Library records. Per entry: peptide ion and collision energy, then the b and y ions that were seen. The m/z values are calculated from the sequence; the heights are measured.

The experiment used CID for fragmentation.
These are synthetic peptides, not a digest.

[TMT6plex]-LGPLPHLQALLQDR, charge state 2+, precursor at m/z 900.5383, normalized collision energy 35
290.146 : 1% <y2>, 343.254 : 18% <b1>, 400.276 : 17% <b2>
418.204 : 4% <y3>, 422.238 : 3% <y7++>, 479.308 : 3% <b7++>
497.328 : 6% <b3>, 531.289 : 7% <y4>, 543.337 : 14% <b8++>
547.309 : 4% <y9++>, 578.856 : 25% <b9++>, 595.836 : 18% <y10++>
610.413 : 47% <b4>, 635.398 : 16% <b10++>, 644.373 : 7% <y5>
652.378 : 1% <y11++>, 691.940 : 4% <b11++>, 700.904 : 3% <y12++>
707.465 : 2% <b5>, 715.410 : 12% <y6>, 729.415 : 21% <y13++>
755.969 : 5% <b12++>, 813.482 : 9% <b13++>, 843.468 : 16% <y7>
844.524 : 27% <b6>, 956.552 : 19% <y8>, 957.608 : 18% <b7>
1085.667 : 13% <b8>, 1093.611 : 9% <y9>, 1156.704 : 10% <b9>
1190.664 : 100% <y10>, 1269.788 : 10% <b10>, 1303.748 : 4% <y11>
1382.872 : 8% <b11>, 1400.801 : 25% <y12>, 1457.822 : 44% <y13>
1510.931 : 3% <b12>, 1625.958 : 33% <b13>

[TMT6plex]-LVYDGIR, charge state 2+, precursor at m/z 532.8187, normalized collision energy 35
175.119 : 12% <y1>, 230.629 : 10% <y4++>, 343.254 : 12% <b1>
345.224 : 94% <y3>, 442.323 : 13% <b2>, 460.251 : 1% <y4>
605.386 : 6% <b3>, 623.315 : 6% <y5>, 720.413 : 100% <b4>
722.383 : 14% <y6>, 777.434 : 17% <b5>, 890.518 : 14% <b6>

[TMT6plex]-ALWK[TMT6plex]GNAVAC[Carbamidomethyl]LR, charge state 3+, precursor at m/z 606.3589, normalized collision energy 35
175.119 : 4% <y1>, 288.203 : 6% <y2>, 301.207 : 31% <b1>
345.192 : 1% <y6++>, 414.291 : 33% <b2>, 448.234 : 6% <y3>
479.318 : 48% <b4++>, 507.829 : 20% <b5++>, 519.271 : 18% <y4>
564.850 : 69% <b6++>, 609.353 : 3% <y9++>, 618.339 : 19% <y5>
649.903 : 87% <b8++>, 685.421 : 70% <b9++>, 689.376 : 20% <y6>
702.393 : 87% <y10++>, 758.935 : 93% <y11++>, 765.437 : 100% <b10++>
803.419 : 13% <y7>, 821.979 : 55% <b11++>, 860.441 : 30% <y8>

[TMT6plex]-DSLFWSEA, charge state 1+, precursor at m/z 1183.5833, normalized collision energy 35
345.197 : 7% <b1>, 432.229 : 16% <b2>, 545.313 : 45% <b3>
692.382 : 100% <b4>, 878.461 : 65% <b5>, 965.493 : 45% <b6>
1094.536 : 65% <b7>

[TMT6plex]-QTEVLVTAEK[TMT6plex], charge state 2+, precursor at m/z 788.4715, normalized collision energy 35
358.229 : 34% <b1>, 376.276 : 50% <y1>, 459.276 : 15% <b2>
505.318 : 33% <y2>, 576.355 : 37% <y3>, 588.319 : 75% <b3>
677.403 : 100% <y4>, 687.387 : 75% <b4>, 776.472 : 51% <y5>
800.472 : 62% <b5>, 889.556 : 59% <y6>, 899.540 : 72% <b6>
988.624 : 46% <y7>, 1000.588 : 19% <b7>, 1071.625 : 8% <b8>
1117.667 : 20% <y8>, 1200.667 : 33% <b9>, 1218.714 : 51% <y9>

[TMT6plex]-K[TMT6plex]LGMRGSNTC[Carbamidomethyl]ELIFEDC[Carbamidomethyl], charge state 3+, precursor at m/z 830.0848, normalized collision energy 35
294.075 : 6% <y2>, 423.118 : 2% <y3>, 570.186 : 8% <y4>
587.428 : 1% <b1>, 651.889 : 2% <b8++>, 683.271 : 3% <y5>
702.413 : 2% <b9++>, 782.429 : 3% <b10++>, 796.355 : 2% <y6>
846.950 : 26% <b11++>, 894.871 : 3% <y15++>, 903.492 : 60% <b12++>
951.413 : 3% <y16++>, 960.034 : 100% <b13++>, 1033.568 : 33% <b14++>
1098.089 : 33% <b15++>, 1155.603 : 22% <b16++>

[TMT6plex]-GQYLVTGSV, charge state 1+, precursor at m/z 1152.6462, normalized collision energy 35
415.250 : 12% <b2>, 578.314 : 35% <b3>, 691.398 : 87% <b4>
790.466 : 100% <b5>, 891.514 : 53% <b6>, 948.535 : 29% <b7>
1035.567 : 45% <b8>

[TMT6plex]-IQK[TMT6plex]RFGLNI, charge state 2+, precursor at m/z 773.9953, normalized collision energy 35
343.254 : 4% <b1>, 471.313 : 3% <b2>, 492.840 : 5% <b4++>
538.843 : 1% <y7++>, 566.374 : 3% <b5++>, 594.885 : 5% <b6++>
602.872 : 5% <y8++>, 651.427 : 14% <b7++>, 708.448 : 100% <b8++>
719.420 : 4% <y6>, 828.571 : 2% <b3>, 1076.678 : 3% <y7>
1188.762 : 2% <b6>, 1204.736 : 8% <y8>

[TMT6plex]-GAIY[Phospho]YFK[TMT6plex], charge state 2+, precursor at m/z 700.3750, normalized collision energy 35
287.192 : 37% <b1>, 358.229 : 74% <b2>, 376.276 : 59% <y1>
471.313 : 43% <b3>, 521.764 : 4% <y5++>, 523.344 : 37% <y2>
557.283 : 4% <y6++>, 686.407 : 40% <y3>, 714.343 : 22% <b4>
877.406 : 33% <b5>, 929.437 : 59% <y4>, 1024.474 : 56% <b6>
1042.521 : 100% <y5>, 1113.558 : 37% <y6>

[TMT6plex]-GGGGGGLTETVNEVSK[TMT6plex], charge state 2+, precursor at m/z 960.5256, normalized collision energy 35
287.192 : 4% <b1>, 344.213 : 6% <b2>, 376.276 : 33% <y1>
401.235 : 9% <b3>, 458.256 : 14% <b4>, 463.308 : 83% <y2>
515.278 : 20% <b5>, 562.376 : 62% <y3>, 572.299 : 48% <b6>
674.880 : 1% <y10++>, 685.383 : 60% <b7>, 691.419 : 30% <y4>
703.390 : 2% <y11++>, 786.431 : 44% <b8>, 788.923 : 13% <y14++>
805.462 : 100% <y5>, 904.530 : 39% <y6>, 915.473 : 83% <b9>
1005.578 : 95% <y7>, 1016.521 : 61% <b10>, 1115.589 : 53% <b11>
1134.620 : 46% <y8>, 1229.632 : 46% <b12>, 1235.668 : 71% <y9>
1348.752 : 14% <y10>, 1358.675 : 97% <b13>, 1405.774 : 16% <y11>
1457.743 : 68% <b14>, 1462.795 : 14% <y12>, 1519.817 : 12% <y13>
1544.775 : 30% <b15>, 1576.838 : 10% <y14>, 1633.859 : 14% <y15>

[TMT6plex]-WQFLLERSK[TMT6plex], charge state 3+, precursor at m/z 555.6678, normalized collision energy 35
188.642 : 5% <y1++>, 310.208 : 63% <y3++>, 374.729 : 5% <y4++>
376.276 : 39% <y1>, 416.250 : 18% <b1>, 431.271 : 5% <y5++>
463.308 : 100% <y2>, 487.813 : 8% <y6++>, 544.308 : 39% <b2>
561.348 : 8% <y7++>, 601.848 : 26% <b7++>, 619.409 : 8% <y3>
625.377 : 63% <y8++>, 645.364 : 13% <b8++>, 691.377 : 68% <b3>
748.451 : 8% <y4>, 804.461 : 66% <b4>, 861.536 : 5% <y5>
917.545 : 26% <b5>, 974.620 : 3% <y6>, 1046.587 : 29% <b6>
1121.688 : 3% <y7>

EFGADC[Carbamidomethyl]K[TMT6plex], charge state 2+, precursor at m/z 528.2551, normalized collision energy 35
277.118 : 4% <b2>, 334.140 : 6% <b3>, 361.689 : 13% <y4++>
376.276 : 80% <y1>, 390.200 : 42% <y5++>, 405.177 : 12% <b4>
463.734 : 20% <y6++>, 536.306 : 94% <y2>, 651.333 : 100% <y3>
680.234 : 8% <b6>, 722.370 : 6% <y4>, 779.392 : 27% <y5>
926.460 : 7% <y6>

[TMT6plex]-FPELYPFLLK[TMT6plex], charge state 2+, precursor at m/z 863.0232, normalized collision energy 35
376.276 : 17% <y1>, 377.239 : 41% <b1>, 489.360 : 12% <y2>
602.444 : 8% <y3>, 603.334 : 25% <b3>, 674.908 : 2% <y9++>
716.418 : 25% <b4>, 749.512 : 3% <y4>, 846.565 : 79% <y5>
879.481 : 36% <b5>, 1009.628 : 26% <y6>, 1122.712 : 18% <y7>
1123.603 : 10% <b7>, 1236.687 : 9% <b8>, 1251.755 : 2% <y8>
1348.808 : 100% <y9>, 1349.771 : 44% <b9>

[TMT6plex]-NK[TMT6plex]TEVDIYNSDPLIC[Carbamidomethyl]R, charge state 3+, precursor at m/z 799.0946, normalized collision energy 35
335.150 : 1% <y2>, 401.763 : 1% <b3++>, 466.284 : 13% <b4++>
515.818 : 4% <b5++>, 573.332 : 91% <b6++>, 629.874 : 17% <b7++>
658.370 : 100% <y5>, 711.406 : 10% <b8++>, 768.427 : 10% <b9++>
773.397 : 3% <y6>, 802.519 : 1% <b3>, 811.943 : 2% <b10++>
860.429 : 20% <y7>, 869.457 : 83% <b11++>, 917.983 : 1% <b12++>
931.561 : 2% <b4>, 974.472 : 13% <y8>, 1030.630 : 3% <b5>
1111.082 : 3% <b15++>, 1137.536 : 9% <y9>, 1145.657 : 3% <b6>
1250.620 : 12% <y10>, 1258.741 : 3% <b7>, 1365.647 : 2% <y11>
1464.715 : 2% <y12>